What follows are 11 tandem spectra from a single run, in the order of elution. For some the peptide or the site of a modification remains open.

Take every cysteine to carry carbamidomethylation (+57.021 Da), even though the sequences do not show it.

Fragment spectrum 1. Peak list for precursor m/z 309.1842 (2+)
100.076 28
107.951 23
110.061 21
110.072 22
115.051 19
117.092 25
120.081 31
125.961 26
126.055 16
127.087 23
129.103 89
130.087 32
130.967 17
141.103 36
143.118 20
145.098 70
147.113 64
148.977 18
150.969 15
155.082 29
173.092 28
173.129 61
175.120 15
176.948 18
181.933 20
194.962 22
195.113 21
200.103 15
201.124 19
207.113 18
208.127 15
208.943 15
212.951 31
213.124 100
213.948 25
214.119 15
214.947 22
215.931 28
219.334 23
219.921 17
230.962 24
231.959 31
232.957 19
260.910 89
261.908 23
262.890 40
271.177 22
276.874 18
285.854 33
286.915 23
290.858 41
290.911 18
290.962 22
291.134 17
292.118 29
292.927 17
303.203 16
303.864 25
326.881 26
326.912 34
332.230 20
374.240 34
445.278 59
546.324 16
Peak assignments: y1 at 147.113; y3 at 303.203; y4 at 374.240; y5 at 445.278; y6 at 546.324; b2 at 173.092; y1-H2O at 129.103; y1-NH3 at 130.087; b2-H2O at 155.082; a2 at 145.098
Candidate sequences: {"ATAAGVK": 0.90}
Mods: none
Formula: C26H48N8O9
Intensity explained: 24%
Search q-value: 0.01

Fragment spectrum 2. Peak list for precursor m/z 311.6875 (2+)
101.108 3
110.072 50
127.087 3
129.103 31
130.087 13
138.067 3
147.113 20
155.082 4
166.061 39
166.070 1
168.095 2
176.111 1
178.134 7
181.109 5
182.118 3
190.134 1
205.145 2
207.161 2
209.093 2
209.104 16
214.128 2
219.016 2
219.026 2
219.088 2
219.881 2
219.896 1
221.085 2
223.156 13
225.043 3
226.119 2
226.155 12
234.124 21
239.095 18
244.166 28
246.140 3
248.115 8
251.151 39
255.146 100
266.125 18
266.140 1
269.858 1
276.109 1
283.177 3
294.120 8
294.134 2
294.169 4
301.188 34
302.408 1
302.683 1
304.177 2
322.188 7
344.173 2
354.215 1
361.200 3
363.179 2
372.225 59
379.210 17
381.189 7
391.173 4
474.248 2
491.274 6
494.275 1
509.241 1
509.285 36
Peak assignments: nothing assigned
Candidate sequences: none found

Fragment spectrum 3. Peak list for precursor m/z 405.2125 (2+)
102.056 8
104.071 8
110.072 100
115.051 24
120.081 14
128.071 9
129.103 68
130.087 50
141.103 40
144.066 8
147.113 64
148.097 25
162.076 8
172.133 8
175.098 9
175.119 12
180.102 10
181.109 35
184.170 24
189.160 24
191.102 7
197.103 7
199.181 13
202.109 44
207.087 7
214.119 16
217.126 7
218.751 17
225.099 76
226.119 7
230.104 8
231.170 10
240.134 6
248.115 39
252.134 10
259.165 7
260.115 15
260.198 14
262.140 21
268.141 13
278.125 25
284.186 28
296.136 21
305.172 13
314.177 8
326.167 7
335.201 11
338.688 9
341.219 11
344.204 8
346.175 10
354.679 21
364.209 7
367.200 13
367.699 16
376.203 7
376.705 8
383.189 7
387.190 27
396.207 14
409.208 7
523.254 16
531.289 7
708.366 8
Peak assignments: nothing assigned
Candidate sequences: unassigned

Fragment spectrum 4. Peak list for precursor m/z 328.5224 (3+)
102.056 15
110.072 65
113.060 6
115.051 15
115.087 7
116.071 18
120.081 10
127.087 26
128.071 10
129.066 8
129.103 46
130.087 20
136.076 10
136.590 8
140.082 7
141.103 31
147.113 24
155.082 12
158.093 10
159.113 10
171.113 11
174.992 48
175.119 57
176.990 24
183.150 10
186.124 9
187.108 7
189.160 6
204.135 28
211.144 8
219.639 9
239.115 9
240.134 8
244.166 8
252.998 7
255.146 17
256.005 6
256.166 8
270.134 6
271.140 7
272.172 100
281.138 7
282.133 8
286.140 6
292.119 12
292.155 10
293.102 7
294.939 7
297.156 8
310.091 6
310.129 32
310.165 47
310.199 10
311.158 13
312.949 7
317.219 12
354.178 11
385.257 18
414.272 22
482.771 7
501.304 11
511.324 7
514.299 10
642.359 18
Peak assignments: y1 at 147.113; y2 at 204.135; y3 at 317.219; y3++ at 159.113; y4 at 414.272; y5 at 511.324; y5++ at 256.166; y5+++ at 171.113; y1-H2O at 129.103; y1-NH3 at 130.087; y2-H2O at 186.124; y2-NH3 at 187.108; b2-H2O at 354.178; a1 at 102.056
Candidate sequences: {"EK(gg)TPPLGK": 0.90}
Mods: a diglycine remnant of ubiquitin on K2
Formula: C43H74N12O14
Intensity explained: 22%
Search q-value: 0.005

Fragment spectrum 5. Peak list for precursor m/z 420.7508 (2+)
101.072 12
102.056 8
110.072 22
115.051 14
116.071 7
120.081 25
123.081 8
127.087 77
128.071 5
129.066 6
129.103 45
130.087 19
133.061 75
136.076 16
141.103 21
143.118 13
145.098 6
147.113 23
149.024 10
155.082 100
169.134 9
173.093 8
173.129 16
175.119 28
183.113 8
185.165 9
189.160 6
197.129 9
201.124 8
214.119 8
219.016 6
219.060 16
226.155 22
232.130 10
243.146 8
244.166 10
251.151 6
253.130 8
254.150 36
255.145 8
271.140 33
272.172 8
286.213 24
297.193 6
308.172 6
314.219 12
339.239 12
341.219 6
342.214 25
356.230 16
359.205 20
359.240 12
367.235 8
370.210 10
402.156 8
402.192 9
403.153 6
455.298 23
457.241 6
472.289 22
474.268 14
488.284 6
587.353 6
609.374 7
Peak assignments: nothing assigned
Candidate sequences: no reliable match

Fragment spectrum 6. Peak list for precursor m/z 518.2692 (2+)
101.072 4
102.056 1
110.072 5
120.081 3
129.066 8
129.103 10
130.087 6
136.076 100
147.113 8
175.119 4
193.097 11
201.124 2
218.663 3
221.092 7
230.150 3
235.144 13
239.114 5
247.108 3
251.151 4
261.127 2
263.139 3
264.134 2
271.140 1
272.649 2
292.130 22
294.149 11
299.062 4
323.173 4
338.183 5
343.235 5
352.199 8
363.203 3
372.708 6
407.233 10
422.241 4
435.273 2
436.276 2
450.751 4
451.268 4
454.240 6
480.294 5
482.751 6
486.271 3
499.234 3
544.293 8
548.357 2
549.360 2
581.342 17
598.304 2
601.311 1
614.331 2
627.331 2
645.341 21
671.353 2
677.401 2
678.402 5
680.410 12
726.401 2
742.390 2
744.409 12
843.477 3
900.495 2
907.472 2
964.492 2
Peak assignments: nothing assigned
Candidate sequences: not identified

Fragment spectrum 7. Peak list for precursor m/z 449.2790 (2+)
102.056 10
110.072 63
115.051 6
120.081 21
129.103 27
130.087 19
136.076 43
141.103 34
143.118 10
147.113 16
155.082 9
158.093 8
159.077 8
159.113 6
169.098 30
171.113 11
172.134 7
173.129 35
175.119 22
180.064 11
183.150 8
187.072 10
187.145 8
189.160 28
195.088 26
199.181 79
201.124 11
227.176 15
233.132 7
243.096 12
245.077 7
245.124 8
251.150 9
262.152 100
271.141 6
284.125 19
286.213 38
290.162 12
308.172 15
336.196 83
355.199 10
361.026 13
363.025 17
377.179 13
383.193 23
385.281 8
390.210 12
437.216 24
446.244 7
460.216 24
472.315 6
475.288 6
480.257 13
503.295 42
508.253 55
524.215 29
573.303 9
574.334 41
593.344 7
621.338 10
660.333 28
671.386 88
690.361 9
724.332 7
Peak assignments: y1 at 175.119; y2 at 262.152; y3 at 390.210; y4 at 503.295; y5 at 574.334; y6 at 671.386; y6++ at 336.196; b2 at 227.176; y1-NH3 at 158.093; y2-NH3 at 245.124; a2 at 199.181
Candidate sequences: {"IIPALQSR": 0.95}
Mods: none
Formula: C40H72N12O11
Intensity explained: 36%
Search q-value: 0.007
Probable co-eluting peptide: HGLEAISIM(ox)DSR, charge 3, m/z 448.89; its peaks: b2 at 195.088; b3 at 308.172; y3 at 377.179; b4 at 437.216; b5 at 508.253; y4 at 524.215; b6 at 621.338; y6 at 724.332

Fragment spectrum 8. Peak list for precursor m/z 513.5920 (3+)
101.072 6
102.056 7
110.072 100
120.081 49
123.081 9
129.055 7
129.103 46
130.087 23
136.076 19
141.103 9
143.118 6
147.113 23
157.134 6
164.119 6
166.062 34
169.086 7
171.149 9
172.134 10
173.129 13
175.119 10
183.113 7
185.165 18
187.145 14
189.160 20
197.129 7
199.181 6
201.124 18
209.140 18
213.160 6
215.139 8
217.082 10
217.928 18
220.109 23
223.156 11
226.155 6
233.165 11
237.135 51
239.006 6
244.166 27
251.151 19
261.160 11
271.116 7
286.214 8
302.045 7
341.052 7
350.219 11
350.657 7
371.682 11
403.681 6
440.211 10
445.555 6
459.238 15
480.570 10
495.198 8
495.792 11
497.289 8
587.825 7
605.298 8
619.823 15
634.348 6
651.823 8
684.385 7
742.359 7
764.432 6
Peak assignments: nothing assigned
Candidate sequences: none found

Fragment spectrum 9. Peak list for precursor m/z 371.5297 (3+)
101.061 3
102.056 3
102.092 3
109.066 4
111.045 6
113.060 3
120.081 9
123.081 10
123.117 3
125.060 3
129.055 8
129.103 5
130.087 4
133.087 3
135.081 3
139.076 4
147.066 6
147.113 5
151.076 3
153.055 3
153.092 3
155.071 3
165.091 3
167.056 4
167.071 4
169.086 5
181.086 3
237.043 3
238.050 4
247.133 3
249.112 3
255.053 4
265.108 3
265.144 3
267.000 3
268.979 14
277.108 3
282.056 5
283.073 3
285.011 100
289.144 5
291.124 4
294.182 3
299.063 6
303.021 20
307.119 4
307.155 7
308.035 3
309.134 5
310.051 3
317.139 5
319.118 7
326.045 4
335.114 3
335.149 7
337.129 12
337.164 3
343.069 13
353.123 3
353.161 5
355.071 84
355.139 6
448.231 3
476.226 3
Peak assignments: y1 at 147.113; y2 at 294.182; b4 at 476.226; y1-H2O at 129.103; y1-NH3 at 130.087; a4 at 448.231; imm(E) at 102.056; imm(F) at 120.081
Candidate sequences: {"DRGFELTFK": 0.35}

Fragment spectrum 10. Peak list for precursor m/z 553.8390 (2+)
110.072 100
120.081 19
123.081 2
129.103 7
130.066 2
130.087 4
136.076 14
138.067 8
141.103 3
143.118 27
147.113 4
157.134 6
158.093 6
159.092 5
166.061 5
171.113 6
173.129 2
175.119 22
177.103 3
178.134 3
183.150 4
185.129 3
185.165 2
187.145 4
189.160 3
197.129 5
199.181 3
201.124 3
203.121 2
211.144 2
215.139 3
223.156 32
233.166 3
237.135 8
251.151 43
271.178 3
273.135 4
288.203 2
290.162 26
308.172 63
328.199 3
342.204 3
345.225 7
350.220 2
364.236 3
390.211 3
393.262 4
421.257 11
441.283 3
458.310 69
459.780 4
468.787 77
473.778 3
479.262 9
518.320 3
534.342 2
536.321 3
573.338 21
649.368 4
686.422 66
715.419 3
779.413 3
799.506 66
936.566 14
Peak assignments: y1 at 147.113; y4 at 573.338; y5 at 686.422; b2 at 251.151; b3 at 350.220; b4 at 421.257; b5 at 534.342; y1-H2O at 129.103; y1-NH3 at 130.087; a2 at 223.156; a4 at 393.262; imm(H) at 110.072
Candidate sequences: {"HLVALSPK(gg)K": 0.55}

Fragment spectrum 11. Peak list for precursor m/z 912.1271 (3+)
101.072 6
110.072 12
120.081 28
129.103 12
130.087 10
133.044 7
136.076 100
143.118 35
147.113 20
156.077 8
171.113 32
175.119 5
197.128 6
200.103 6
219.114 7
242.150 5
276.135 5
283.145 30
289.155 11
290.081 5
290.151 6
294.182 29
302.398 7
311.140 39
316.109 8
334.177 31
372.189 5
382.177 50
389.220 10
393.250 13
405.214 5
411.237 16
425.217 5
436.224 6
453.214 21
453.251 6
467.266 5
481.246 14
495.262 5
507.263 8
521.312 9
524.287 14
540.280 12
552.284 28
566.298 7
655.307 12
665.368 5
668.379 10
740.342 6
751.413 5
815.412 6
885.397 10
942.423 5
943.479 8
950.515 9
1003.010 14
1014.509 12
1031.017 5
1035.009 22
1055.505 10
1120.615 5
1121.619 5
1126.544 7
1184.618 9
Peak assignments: nothing assigned
Candidate sequences: no peptide assigned

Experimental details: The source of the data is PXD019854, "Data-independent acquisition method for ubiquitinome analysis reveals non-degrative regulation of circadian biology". Sample from Homo sapiens. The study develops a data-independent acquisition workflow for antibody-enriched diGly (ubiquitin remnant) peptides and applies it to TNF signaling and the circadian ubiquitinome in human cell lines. Sample details: strain: U2OS; material: cells; treatment: MG132 (proteasome inhibitor); dose: 10 µM; time: 4 h; medium: DMEM with 10% fetal bovine serum; extract: diGly (K-ε-GG) antibody enrichment; fraction: pool P1. Peptides were produced with trypsin as the protease. Fragmentation was carried out by HCD, with Q Exactive as the instrument.